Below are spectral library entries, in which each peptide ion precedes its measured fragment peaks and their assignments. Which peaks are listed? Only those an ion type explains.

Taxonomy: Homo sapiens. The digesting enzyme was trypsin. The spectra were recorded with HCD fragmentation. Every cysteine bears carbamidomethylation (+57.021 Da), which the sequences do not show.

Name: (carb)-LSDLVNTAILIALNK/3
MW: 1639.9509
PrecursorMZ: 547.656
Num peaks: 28
129.102 100 a1
147.115 19 y1
157.096 43 b1
185.129 13 internal-AI
199.180 20 internal-IL-28
201.123 14 internal-DL-28
203.066 6 internal-SD
216.097 14 internal-NT
226.118 16 b2-18
227.175 17 internal-IL
229.117 14 internal-DL
244.128 16 b2
261.156 39 y2
298.211 25 internal-AIL
316.149 38 internal-SDL
341.144 12 b3-18
359.155 24 b3
374.238 25 y3
411.293 13 internal-AILI
445.276 54 y4
472.239 16 b4
558.359 53 y5
571.307 6 b5
671.441 56 y6
784.523 30 y7
855.566 14 y8
956.611 11 y9
1070.642 10 y10
Match probability: 99%

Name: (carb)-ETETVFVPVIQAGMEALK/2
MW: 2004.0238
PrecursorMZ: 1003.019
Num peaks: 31
102.056 5 E immonium
120.081 17 F immonium
129.103 12 y1-18
130.087 7 y1-17
147.113 11 y1
173.056 6 b1
197.129 5 internal-VP
201.124 8 internal-TV
213.087 7 internal-TE-18
231.098 5 internal-TE
256.093 5 b2-18
260.197 6 y2
274.104 6 b2
314.135 16 internal-TET-18
332.145 5 internal-TET
385.136 10 b3-18
403.146 9 b3
438.272 4 internal-PVIQ
486.184 57 b4-18
504.194 18 b4
585.253 75 b5-18
603.264 19 b5
648.340 6 y6
719.375 7 y7
750.330 9 b6
830.412 4 y8-17
847.435 6 y8
960.518 6 y9
1156.643 100 y11
1255.711 16 y12
1402.783 27 y13
Match probability: 99%

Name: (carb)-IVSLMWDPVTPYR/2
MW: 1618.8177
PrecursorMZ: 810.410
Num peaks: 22
129.102 29 a1
136.075 13 Y immonium
157.096 27 b1
159.091 12 W immonium
173.128 4 internal-SL-28
175.119 21 y1
197.128 4 internal-PV
201.123 11 internal-SL
256.164 29 b2
325.185 78 b3-18
343.198 16 b3
418.207 4 y3-17
435.235 23 y3
438.269 46 b4-18
456.284 16 b4
536.279 8 y4
732.401 100 y6
847.433 17 y7
1033.497 27 y8
1164.538 28 y9
1277.637 4 y10
1364.664 9 y11
Match probability: 99%

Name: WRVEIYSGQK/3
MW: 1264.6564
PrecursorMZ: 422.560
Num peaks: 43
101.072 9 Q immonium
102.056 5 E immonium
129.103 18 y1-18
130.087 4 y1-17
136.076 92 Y immonium
145.061 6 internal-SG
147.113 15 y1
159.092 6 W immonium
186.088 4 internal-GQ
223.108 3 internal-YS-28
251.103 6 internal-YS
257.161 6 y2-18
258.145 10 y2-17
273.120 4 internal-SGQ
275.172 5 y2
277.640 9 b4-17^2
286.153 4 b4^2
291.648 3 y5^2
315.167 3 y3-17
326.162 10 b2-17
332.193 19 y3
343.188 9 b2
385.220 3 internal-RVE
401.215 3 y4-18
402.199 5 y4-17
414.262 3 a3
419.225 65 y4
436.183 3 internal-YSGQ
442.257 4 b3
462.250 7 y8^2
540.296 5 y9^2
543.305 19 a4
554.272 8 b4-17
564.279 5 y5-18
571.300 100 b4
582.289 36 y5
656.389 14 a5
666.371 3 b5-18
667.356 3 b5-17
684.384 39 b5
695.372 5 y6
819.452 3 a6
847.447 3 b6
Match probability: 99%